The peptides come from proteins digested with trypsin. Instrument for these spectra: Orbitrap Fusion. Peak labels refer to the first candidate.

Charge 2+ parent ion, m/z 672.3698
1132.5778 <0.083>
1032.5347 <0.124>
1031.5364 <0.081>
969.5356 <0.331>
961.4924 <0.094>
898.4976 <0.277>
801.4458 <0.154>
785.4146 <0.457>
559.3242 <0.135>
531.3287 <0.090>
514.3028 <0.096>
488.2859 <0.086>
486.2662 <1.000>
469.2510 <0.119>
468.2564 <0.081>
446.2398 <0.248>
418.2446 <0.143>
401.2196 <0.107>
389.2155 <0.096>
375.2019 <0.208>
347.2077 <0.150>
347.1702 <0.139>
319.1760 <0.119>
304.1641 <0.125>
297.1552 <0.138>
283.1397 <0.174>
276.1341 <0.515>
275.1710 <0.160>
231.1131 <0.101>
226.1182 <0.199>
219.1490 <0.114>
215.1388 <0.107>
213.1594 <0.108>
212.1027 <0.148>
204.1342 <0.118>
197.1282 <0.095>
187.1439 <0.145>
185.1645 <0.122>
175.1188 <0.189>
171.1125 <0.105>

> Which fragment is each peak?
204.1342 y2 +GK; 275.1710 y3 +A; 389.2155 y4 +N; 486.2662 y5 +P; 785.4146 y8 +IGE; 898.4976 y9 +L; 969.5356 y10 +A; 276.1341 b3 +AGF; 375.2019 b4 +V; 446.2398 b5 +A; 559.3242 b6 +L; 347.2077 a4; 418.2446 a5; 531.3287 a6; 171.1125 int VA; 212.1027 int PN; 283.1397 int PNA; 304.1641 int GFV

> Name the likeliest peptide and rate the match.
AGFVALIGEPNAGK, 0.99

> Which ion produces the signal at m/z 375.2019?
The m/z 375.2019 peak is b4, meaning the first 4 residues (AGFV), charge 1+.